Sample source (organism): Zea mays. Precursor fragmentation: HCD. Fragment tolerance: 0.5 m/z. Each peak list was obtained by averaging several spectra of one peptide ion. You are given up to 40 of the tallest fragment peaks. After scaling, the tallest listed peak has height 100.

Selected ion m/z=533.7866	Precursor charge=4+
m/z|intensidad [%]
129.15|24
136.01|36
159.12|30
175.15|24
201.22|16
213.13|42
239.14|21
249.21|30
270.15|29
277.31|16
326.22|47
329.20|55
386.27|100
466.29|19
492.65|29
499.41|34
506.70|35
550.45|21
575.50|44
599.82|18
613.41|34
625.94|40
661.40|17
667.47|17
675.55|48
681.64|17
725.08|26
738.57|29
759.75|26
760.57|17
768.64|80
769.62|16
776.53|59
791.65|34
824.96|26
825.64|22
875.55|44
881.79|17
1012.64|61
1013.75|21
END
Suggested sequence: TGPDLLSVVTHHVYNLGPGR
Conf.: 0.99
Lower-ranked matches: none in contention
Chemical formula: C95H150N28O28
Calculated mass: 2131.1174 Da
Cleavages seen: 16 of 19
Order not shown by the fragments: T1-G2, P3-D4, P18-G19
Peaks accounted for: 136.01 -> Imm-Y; 159.12 -> b2; 175.15 -> y1; 239.14 -> b3-NH3; 329.20 -> y3; 386.27 -> y4; 466.29 -> b5-H2O; 492.65 -> b10^2+; 499.41 -> y5; 550.45 -> y15^3+; 575.50 -> y10^2+; 613.41 -> y6; 625.94 -> y11^2+; 675.55 -> y12^2+; 725.08 -> y13^2+; 768.64 -> y14^2+; 776.53 -> y7; 824.96 -> y15^2+; 875.55 -> y8; 881.79 -> y16^2+; 1012.64 -> y9; 1013.75 -> y9 iso1